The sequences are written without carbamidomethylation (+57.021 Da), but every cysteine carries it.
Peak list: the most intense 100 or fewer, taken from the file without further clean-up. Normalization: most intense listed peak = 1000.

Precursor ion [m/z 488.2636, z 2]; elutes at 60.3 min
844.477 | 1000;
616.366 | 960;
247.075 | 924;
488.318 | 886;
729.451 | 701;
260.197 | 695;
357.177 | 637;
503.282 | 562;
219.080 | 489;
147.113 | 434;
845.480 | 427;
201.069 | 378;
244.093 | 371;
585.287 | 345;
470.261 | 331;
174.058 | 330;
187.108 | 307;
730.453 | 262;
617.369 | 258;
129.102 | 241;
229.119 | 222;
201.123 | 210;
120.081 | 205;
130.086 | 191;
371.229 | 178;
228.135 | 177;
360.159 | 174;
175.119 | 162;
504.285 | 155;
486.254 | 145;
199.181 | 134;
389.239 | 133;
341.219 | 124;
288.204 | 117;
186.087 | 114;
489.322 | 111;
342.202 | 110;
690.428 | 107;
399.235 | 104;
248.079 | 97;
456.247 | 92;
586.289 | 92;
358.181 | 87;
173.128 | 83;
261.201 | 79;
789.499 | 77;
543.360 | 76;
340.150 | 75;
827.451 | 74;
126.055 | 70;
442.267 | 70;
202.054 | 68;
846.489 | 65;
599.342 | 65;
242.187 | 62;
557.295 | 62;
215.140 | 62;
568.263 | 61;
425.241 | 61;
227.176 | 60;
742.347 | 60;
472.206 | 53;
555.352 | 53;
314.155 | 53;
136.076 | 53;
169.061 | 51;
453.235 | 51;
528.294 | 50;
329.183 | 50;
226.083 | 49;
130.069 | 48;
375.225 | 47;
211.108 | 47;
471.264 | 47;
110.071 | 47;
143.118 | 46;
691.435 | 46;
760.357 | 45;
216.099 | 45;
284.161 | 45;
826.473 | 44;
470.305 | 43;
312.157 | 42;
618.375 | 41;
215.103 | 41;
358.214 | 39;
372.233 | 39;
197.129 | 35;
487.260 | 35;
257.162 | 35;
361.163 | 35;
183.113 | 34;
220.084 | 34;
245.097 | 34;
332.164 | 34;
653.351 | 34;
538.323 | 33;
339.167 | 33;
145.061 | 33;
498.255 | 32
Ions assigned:
844.477 y7
616.366 y5
247.075 b2
729.451 y6
260.197 y2
357.177 internal LNE
503.282 y4
219.080 a2
147.113 y1
845.480 y7 M+1
244.093 internal NE
470.261 internal ILNE
730.453 y6 M+1
617.369 y5 M+1
129.102 y1-H2O
229.119 internal DI
201.123 internal DI-CO
130.086 y1-NH3
371.229 y3-H2O
228.135 internal LN
360.159 b3
504.285 y4 M+1
486.254 y4-NH3
199.181 internal IL-CO
389.239 y3
341.219 internal ILN
342.202 internal DIL
248.079 b2 M+1
456.247 internal DILN
358.181 internal LNE M+1
261.201 y2 M+1
827.451 y7-NH3
846.489 y7 M+2
599.342 y5-NH3
242.187 y2-H2O
227.176 internal IL
226.083 internal NE-H2O
471.264 internal ILNE M+1
216.099 internal NE-CO
826.473 y7-H2O
618.375 y5 M+2
372.233 y3-H2O M+1
487.260 y4-NH3 M+1
361.163 b3 M+1
220.084 a2 M+1
245.097 internal NE M+1
332.164 a3
339.167 internal LNE-H2O
Rank 1: MDILNEIK 99%
PTMs: none; Formula: C42H74N10O14S; Calculated monoisotopic mass: 974.5107 Da; Explained intensity: 68%; Backbone bonds with an ion: 7 of 7; Protein match: N-acetyltransferase domain-containing protein (GQ588_12415, A0A857DJB1); Protein positions: 1-8; Precursor neutral mass: 974.513 Da

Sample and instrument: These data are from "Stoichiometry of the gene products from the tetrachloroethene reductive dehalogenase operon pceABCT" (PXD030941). The sample was taken from Dehalobacter restrictus. Digestion: trypsin. Fragment spectra were generated by HCD and measured on Orbitrap Exploris 480.